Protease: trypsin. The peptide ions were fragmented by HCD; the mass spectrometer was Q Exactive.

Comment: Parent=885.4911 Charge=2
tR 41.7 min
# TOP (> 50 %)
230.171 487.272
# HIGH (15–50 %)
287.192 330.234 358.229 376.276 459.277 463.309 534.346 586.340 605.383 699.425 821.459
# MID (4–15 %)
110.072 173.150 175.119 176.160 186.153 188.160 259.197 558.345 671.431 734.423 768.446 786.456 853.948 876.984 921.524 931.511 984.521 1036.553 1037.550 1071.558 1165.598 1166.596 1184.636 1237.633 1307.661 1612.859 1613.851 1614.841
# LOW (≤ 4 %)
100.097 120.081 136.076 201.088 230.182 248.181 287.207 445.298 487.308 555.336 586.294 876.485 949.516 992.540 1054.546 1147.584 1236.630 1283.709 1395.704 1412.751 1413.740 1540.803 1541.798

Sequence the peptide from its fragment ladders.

A neutral mass of 1768.968 Da follows from the precursor at m/z 885.4911 with charge 2+.

The y-ion series, read from the C-terminus, with a start of 19.018 (water plus a proton):
y1 376.276: +357.258 = K(+229.16)
y2 463.309: +87.033 = S
y3 534.346: +71.037 = A
y4 605.383: +71.037 = A
y5 734.423: +129.040 = E
y6 821.459: +87.036 = S
y7 984.521: +163.062 = Y
y8 1071.558: +87.037 = S
y9 1184.636: +113.078 = L/I
y10 1283.709: +99.073 = V
y11 1412.751: +129.042 = E
Step from the last y ion to MH+: 357.22 = a gap that fits Q, or A + G, after taking off the terminal +229.16 (order open)

b ladder, read from the N-terminal end, beginning with a proton (1.007):
b1 287.192: +286.185 = G with the terminal +229.16
b2 358.229: +71.037 = A
b3 487.272: +129.043 = E
b4 586.340: +99.068 = V
b5 699.425: +113.085 = L/I
b6 786.456: +87.031 = S
b7 949.516: +163.060 = Y
b8 1036.553: +87.037 = S
b9 1165.598: +129.045 = E
b10 1236.630: +71.032 = A
b11 1307.661: +71.031 = A
Interval from the last b ion to the full peptide (MH+ less H2O): 444.30 = a gap that fits K(+229.16) + S (order open)

(+229.16)-GAEVLSYSEAASK(+229.16) matches; calculated mass 1768.961 Da. The steps do not tell L from I, so the letters chosen there are not shown by the ladders.

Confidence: near certain, 99%
Annotated peaks: {"136.076": "immonium Y", "201.088": "internal-AE", "230.171": "cleaved tag", "259.197": "a1", "287.192": "b1", "330.234": "a2", "358.229": "b2", "376.276": "y1", "445.298": "y2-H2O", "459.277": "a3", "463.309": "y2", "487.272": "b3", "534.346": "y3", "558.345": "a4", "586.340": "b4", "605.383": "y4", "671.431": "a5", "699.425": "b5", "734.423": "y5", "768.446": "b6-H2O", "786.456": "b6", "821.459": "y6", "876.485": "prec-H2O^2", "876.984": "prec-NH3^2", "921.524": "a7", "931.511": "b7-H2O", "949.516": "b7", "984.521": "y7", "1036.553": "b8", "1037.550": "b8 M+1", "1071.558": "y8", "1147.584": "b9-H2O", "1165.598": "b9", "1166.596": "b9 M+1", "1184.636": "y9", "1236.630": "b10", "1283.709": "y10", "1307.661": "b11", "1412.751": "y11"}